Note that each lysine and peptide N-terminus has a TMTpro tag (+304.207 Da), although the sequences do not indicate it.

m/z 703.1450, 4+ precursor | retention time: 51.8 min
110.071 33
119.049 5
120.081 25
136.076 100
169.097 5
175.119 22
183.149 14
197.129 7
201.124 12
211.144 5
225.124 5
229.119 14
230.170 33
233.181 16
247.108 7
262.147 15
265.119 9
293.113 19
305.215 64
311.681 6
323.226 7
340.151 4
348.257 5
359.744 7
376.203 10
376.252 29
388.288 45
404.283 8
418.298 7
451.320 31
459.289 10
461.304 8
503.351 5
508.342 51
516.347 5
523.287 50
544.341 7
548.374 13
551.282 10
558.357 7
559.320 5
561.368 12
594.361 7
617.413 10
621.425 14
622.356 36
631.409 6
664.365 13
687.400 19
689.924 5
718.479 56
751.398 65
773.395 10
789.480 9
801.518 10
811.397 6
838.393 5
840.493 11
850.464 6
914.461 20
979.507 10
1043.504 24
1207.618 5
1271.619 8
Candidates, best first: {"AM(ox)VEYEIDLQKM(ox)PLGK": 0.99}
Matched intensity: 66%; Backbone bonds with an ion: 11 of 15; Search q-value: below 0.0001; Organism: Homo sapiens; Precursor neutral mass: 2808.551 Da; Order not fixed by the main ion series: I7-D8, L9-M12
Ions assigned:
* 136.076 = imm. Y
* 751.398 = b4
* 305.215 = cleaved tag
* 718.479 = y4
* 508.342 = y2
* 523.287 = b2
* 622.356 = b3
* 451.320 = y1
* 376.252 = b1
* 1043.504 = b6
* 914.461 = b5
* 687.400 = b4-CH4SO
* 293.113 = EY internal
* 621.425 = y3
* 183.149 = PL-CO internal
* 229.119 = VE internal
* 201.124 = VE-CO internal
* 561.368 = QK internal
* 459.289 = b2-CH4SO
* 801.518 = y5-CH4SO
* 979.507 = b6-CH4SO
* 265.119 = EY-CO internal
* 789.480 = DLQK internal
* 1271.619 = b8
* 359.744 = y4^2
* 558.357 = b3-CH4SO
* 594.361 = a3
* 850.464 = b5-CH4SO
* 211.144 = PL internal
* 348.257 = a1
* 1207.618 = b8-CH4SO

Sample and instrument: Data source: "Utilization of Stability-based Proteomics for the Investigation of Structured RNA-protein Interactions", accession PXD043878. The sample was obtained from Homo sapiens. The sample: strain: LNCaP; material: nuclear lysate. Digestion: trypsin. Fragmentation: HCD; instrument: Orbitrap Exploris 480.